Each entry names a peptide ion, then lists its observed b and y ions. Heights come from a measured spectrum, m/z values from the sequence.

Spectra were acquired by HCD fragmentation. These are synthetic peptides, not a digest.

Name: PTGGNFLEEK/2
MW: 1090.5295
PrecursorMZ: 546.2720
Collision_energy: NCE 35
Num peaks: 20
147.113 28 y1
199.108 56 b2
256.129 5 b3
276.155 36 y2
313.151 5 b4
390.200 4 y6^2+
405.198 29 y3
427.194 10 b5
447.222 1 y8^2+
497.746 3 y9^2+
518.282 29 y4
574.262 17 b6
665.350 12 y5
687.346 4 b7
779.393 6 y6
816.389 4 b8
836.415 12 y7
893.436 89 y8
945.431 1 b9
994.484 100 y9

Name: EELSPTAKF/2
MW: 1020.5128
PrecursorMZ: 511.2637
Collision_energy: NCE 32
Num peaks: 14
166.086 12 y1
259.092 31 b2
282.163 26 y5^2+
294.181 23 y2
325.679 6 y6^2+
365.218 14 y3
372.177 3 b3
428.724 1 b8^2+
459.209 1 b4
466.266 12 y4
563.319 100 y5
650.351 47 y6
763.435 25 y7
892.477 3 y8

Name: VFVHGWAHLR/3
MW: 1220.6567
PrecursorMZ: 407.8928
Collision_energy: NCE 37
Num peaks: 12
175.119 37 y1
213.135 6 y3^2+
247.144 9 b2
248.653 2 y4^2+
288.203 22 y2
370.204 2 y6^2+
425.262 13 y3
438.733 33 y7^2+
496.299 28 y4
682.378 25 y5
739.400 100 y6
876.459 13 y7

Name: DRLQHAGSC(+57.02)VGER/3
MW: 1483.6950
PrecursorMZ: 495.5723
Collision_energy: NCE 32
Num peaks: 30
175.119 16 y1
257.143 1 b4^2+
272.135 4 b2
304.162 1 y2
310.645 3 y5^2+
325.672 91 b5^2+
354.161 2 y6^2+
361.183 50 y3
361.191 50 b6^2+
385.219 5 b3
389.701 19 b7^2+
418.190 2 y8^2+
433.217 7 b8^2+
460.251 20 y4
486.719 11 y9^2+
513.278 83 b4
562.767 1 b10^2+
591.278 3 b11^2+
607.291 3 y11^2+
620.282 21 y5
650.337 30 b5
655.799 3 b12^2+
707.314 24 y6
721.374 3 b6
764.336 100 y7
778.395 2 b7
835.373 49 y8
865.427 2 b8
972.432 2 y9
1025.458 1 b9

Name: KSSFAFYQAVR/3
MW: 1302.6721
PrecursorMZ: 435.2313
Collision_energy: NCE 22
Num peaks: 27
173.116 2 y3^2+
175.119 11 y1
216.134 1 b2
225.621 1 b4^2+
237.145 7 y4^2+
261.140 2 b5^2+
274.187 16 y2
303.166 1 b3
318.677 31 y5^2+
334.674 3 b6^2+
345.224 85 y3
392.211 8 y6^2+
416.205 6 b7^2+
427.730 1 y7^2+
450.235 10 b4
473.283 100 y4
480.235 2 b8^2+
501.264 1 y8^2+
515.753 1 b9^2+
521.272 54 b5
636.346 39 y5
668.340 75 b6
783.415 5 y6
831.404 11 b7
854.452 1 y7
959.462 1 b8
1030.499 1 b9